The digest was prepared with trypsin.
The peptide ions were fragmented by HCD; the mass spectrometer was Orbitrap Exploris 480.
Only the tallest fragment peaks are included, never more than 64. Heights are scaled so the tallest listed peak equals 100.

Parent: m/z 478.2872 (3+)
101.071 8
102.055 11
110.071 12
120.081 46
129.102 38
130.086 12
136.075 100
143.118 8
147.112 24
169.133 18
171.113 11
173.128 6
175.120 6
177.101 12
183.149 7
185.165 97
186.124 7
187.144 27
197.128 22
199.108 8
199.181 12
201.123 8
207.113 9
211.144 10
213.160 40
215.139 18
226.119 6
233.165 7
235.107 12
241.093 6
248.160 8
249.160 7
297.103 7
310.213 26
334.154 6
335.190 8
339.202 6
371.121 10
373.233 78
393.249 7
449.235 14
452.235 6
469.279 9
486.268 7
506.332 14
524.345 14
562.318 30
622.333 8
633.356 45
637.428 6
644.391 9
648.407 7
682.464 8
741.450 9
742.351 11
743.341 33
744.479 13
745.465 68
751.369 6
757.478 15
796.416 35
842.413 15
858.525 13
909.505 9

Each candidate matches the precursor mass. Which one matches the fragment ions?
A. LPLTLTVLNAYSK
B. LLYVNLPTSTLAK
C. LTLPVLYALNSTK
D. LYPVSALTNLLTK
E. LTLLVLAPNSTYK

Candidate C.

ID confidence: 0.99
Ion assignments: 136.075 (imm. Y), 633.356 (y6), 129.102 (y1-H2O), 796.416 (y7), 562.318 (y5), 187.144 (a2), 310.213 (b3-H2O), 147.112 (y1), 197.128 (b2-H2O), 215.139 (b2), 524.345 (b5), 506.332 (b5-H2O), 449.235 (y4), 130.086 (y1-NH3), 909.505 (y8), 248.160 (y2), 335.190 (y3), 637.428 (b6)